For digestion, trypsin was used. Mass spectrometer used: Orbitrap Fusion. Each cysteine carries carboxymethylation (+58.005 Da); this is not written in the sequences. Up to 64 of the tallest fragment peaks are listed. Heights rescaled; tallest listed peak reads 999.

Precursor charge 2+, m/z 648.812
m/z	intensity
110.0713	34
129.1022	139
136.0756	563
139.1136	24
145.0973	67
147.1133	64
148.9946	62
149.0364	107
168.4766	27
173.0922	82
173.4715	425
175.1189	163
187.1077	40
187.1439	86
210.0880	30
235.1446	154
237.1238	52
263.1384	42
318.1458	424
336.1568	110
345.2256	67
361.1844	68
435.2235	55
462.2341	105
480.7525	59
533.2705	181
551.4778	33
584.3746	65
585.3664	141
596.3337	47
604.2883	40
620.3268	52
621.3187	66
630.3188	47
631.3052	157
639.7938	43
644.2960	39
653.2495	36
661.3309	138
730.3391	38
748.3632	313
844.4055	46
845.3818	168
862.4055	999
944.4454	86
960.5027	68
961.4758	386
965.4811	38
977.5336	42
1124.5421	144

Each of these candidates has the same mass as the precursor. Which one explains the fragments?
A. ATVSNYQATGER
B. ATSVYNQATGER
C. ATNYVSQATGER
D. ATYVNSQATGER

Choice D (ATYVNSQATGER). Number of matched b and y ions: 7 for A, 7 for B, 8 for C and 12 for D.

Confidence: 99%
Peak assignments: imm. Y = 136.0756 | a2 = 145.0973 | b2 = 173.0922 | y1 = 175.1189 | YV-CO internal = 235.1446 | YV internal = 263.1384 | b3-H2O = 318.1458 | b3 = 336.1568 | y3 = 361.1844 | b4 = 435.2235 | y4 = 462.2341 | y5 = 533.2705 | y11-H2O^2+ = 604.2883 | y6-NH3 = 644.2960 | y6 = 661.3309 | y7 = 748.3632 | y8-NH3 = 845.3818 | y8 = 862.4055 | y9-NH3 = 944.4454 | y9 = 961.4758 | y10 = 1124.5421